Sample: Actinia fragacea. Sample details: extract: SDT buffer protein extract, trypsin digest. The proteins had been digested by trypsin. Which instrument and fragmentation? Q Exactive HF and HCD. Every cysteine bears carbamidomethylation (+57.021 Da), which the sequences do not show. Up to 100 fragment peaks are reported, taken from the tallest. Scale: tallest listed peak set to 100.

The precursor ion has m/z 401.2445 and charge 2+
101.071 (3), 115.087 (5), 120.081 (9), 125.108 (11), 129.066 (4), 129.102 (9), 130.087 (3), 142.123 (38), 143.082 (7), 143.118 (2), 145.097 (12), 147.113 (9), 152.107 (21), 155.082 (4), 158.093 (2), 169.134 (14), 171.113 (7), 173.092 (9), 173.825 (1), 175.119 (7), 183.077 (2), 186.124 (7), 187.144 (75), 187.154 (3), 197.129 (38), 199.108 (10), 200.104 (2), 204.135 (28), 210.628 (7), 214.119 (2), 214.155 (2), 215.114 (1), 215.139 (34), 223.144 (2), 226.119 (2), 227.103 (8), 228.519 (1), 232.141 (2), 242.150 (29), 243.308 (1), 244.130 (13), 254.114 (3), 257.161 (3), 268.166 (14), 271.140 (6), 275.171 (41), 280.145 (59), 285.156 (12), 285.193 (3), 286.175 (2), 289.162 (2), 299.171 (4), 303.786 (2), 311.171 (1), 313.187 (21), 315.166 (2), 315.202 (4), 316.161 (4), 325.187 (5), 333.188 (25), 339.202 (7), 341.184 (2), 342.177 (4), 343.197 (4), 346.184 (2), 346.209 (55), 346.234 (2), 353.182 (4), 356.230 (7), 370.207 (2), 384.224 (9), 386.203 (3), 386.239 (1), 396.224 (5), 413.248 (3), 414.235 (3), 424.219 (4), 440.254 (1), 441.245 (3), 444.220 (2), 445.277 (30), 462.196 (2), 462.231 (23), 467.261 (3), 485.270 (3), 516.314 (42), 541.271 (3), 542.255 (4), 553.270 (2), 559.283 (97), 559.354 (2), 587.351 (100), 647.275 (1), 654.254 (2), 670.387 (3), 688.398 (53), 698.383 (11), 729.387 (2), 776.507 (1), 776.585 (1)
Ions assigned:
y1+ +K	147.113
y2+ +G	204.135
y3+ +A	275.171
y4+ +A	346.209
y5+ +V	445.277
y5++	223.144
y6+ +A	516.314
y7+ +A	587.351
y8+ +T	688.398
b2+ +LT	215.139
b3+ +A	286.175
y1-H2O+	129.102
y1-NH3+	130.087
y2-H2O+	186.124
y3-H2O+	257.161
y8-H2O+	670.387
b2-H2O+	197.129
b3-H2O+	268.166
b4-H2O+	339.202
a2+	187.144
int AG-CO	101.071
int AA-CO	115.087
int AG	129.066
int AA	143.082
int AV-CO	143.118
int TA-CO	145.097
int TA-H2O	155.082
int AV	171.113
int TA	173.092
int AAG	200.104
int TAA-H2O	226.119
int AAV	242.150
int TAA	244.130
int VAAG	299.171
int AAVA	313.187
int TAAV	343.197
Leading candidate: LTAAVAAGK
Match probability: 99%
Elemental formula: C35H64N10O11; Calculated mass: 800.4756 Da; Precursor mass error: -1.4 ppm; Bond coverage: 8 of 8; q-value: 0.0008; Protein: Acidic mammalian chitinase-like (LOC116307680, A0A6P8J1N3); Position in protein: 183-191; Measured neutral mass: 800.474 Da; Specificity: one end was not made by the enzyme; Order taken from the database: none